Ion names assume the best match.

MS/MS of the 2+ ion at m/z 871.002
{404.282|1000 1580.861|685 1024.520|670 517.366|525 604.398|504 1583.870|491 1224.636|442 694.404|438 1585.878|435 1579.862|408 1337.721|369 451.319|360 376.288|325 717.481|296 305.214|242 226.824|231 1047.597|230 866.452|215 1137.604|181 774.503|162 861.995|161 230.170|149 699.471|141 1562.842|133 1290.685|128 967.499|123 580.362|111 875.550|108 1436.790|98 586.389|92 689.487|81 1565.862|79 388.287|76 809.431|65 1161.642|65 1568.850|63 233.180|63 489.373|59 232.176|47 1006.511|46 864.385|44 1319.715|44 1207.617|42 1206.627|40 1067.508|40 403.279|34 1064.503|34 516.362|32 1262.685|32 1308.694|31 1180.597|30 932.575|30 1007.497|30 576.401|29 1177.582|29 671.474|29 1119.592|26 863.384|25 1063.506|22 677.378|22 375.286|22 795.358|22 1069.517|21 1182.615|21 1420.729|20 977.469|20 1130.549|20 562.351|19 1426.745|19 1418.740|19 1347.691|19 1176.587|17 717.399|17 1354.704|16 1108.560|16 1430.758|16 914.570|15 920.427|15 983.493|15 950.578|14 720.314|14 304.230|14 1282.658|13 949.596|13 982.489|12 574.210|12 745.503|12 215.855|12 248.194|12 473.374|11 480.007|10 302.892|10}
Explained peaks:
451.319 y1 +K(tmtpro)
580.362 y2 +E
694.404 y3 +N
809.431 y4 +D
866.452 y5 +G
967.499 y6 +T
1024.520 y7 +G
1137.604 y8 +I
1224.636 y9 +S
1337.721 y10 +I
404.282 b1 +(tmtpro)-V
517.366 b2 +I
604.398 b3 +S
717.481 b4 +I
774.503 b5 +G
875.550 b6 +T
932.575 b7 +G
1047.597 b8 +D
1161.642 b9 +N
1290.685 b10 +E
562.351 y2-H2O
677.378 y3-NH3
1006.511 y7-H2O
1007.497 y7-NH3
1119.592 y8-H2O
1206.627 y9-H2O
1207.617 y9-NH3
1319.715 y10-H2O
586.389 b3-H2O
699.471 b4-H2O
914.570 b7-H2O
376.288 a1
489.373 a2
576.401 a3
689.487 a4
1262.685 a10
861.995 prec-H2O(2+)
305.214 tag ion
Best hit: (tmtpro)-VISIGTGDNEK(tmtpro)
Match confidence: 99%
Runners-up: none close
Theoretical neutral mass: 1739.9915 Da; Intensity explained: 66%; Backbone bonds with an ion: 10 of 10; Protein's organism: Bdellovibrio bacteriovorus; Observed mass: 1739.989 Da

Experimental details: The sample was obtained from Bdellovibrio bacteriovorus HD100. Sample conditions: strain: HD100 and K-12 MG1655; material: cell pellet; genotype: wild type; medium: Ca/HEPES buffer. Digestion enzyme: trypsin. Source instrument: Orbitrap Fusion Lumos.